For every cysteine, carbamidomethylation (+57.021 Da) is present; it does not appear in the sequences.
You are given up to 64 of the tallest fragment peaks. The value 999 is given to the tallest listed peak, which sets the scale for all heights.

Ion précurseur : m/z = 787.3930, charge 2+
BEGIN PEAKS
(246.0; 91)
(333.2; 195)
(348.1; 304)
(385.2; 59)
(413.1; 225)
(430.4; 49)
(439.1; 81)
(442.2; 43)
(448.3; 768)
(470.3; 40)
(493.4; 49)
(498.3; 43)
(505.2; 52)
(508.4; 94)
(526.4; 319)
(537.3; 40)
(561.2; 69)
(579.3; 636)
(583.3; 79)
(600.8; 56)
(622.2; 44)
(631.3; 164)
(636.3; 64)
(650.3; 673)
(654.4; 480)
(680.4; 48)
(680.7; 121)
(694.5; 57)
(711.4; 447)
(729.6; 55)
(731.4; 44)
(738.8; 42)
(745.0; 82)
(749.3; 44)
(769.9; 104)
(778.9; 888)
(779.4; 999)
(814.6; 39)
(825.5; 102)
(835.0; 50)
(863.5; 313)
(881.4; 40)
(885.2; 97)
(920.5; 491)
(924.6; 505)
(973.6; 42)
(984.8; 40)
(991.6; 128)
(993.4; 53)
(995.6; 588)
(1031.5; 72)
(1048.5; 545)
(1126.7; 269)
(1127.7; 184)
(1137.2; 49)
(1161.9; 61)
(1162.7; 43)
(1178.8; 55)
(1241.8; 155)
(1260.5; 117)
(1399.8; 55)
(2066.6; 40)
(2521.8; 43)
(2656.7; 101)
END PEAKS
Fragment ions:
779.4  precursor-NH3²⁺
778.9  precursor-H2O²⁺
448.3  y4
650.3  y6
579.3  y5
995.6  b11
1048.5  y11
924.6  b10
920.5  y9
654.4  b7
711.4  b8
526.4  b5
863.5  y8
1126.7  b12
413.1  b4
333.2  y3
1127.7  b12+i
631.3  y13²⁺
1241.8  b13
991.6  y10
680.7  y14²⁺
825.5  b9
508.4  b5-H2O
246.0  y2
583.3  b6
1031.5  y11-NH3
561.2  y5-H2O
385.2  a4
694.5  b8-NH3
1399.8  b15
430.4  y4-H2O
749.3  y7
731.4  y7-H2O
498.3  a5
973.6  y10-H2O
Match: DVVVLGAGNVAMDSAR
P(correct): 99%
Modified residues: none; Elemental formula: C65H112N20O23S; Theoretical neutral mass: 1572.7930 Da; Matched intensity: 84%; Bond coverage: 14 of 15; Source protein: Glutamate synthase (NADPH), homotetrameric (dnm_073720, A0A975BU42); Observed mass: 1572.771 Da

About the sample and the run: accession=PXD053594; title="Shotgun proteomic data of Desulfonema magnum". The sample is from Desulfonema magnum str. Montpellier. Recorded for this sample: material: cells; medium: benzoate; extract: whole-cell lysate, in-solution tryptic digest (shotgun). Digestion of the proteins employed trypsin. The instrument was Bruker Daltonics amaZon series. MS2 resolution: low (0.5 m/z tolerance).